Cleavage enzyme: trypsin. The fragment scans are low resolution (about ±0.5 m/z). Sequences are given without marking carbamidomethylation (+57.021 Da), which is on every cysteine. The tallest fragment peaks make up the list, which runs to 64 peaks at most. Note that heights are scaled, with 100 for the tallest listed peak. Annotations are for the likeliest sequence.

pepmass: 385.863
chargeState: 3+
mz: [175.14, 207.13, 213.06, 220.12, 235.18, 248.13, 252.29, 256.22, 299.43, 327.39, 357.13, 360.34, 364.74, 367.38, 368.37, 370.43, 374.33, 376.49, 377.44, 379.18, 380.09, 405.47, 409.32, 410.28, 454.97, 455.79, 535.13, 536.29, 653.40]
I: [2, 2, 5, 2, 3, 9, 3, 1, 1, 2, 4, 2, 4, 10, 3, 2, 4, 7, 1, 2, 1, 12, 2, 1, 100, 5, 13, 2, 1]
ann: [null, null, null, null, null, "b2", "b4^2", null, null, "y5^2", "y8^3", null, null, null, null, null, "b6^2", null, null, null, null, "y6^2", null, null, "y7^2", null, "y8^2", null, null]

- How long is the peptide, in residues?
  9 amino acid residues.

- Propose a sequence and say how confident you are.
  SCVRPFFSR
Confidence in the match: 99%
Not ruled out: nothing close

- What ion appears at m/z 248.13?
  That's b2 at m/z 248.13, in other words the first 2 residues (SC), charge 1+.

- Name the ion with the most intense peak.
  The identity of the m/z 454.97 peak is y7^2: the last 7 residues (VRPFFSR), charge 2+.

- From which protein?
  Hsp90 chaperone protein kinase-targeting subunit (A0A8W8JDB6), residues 231 to 239; number of other genes with the same peptide: 2.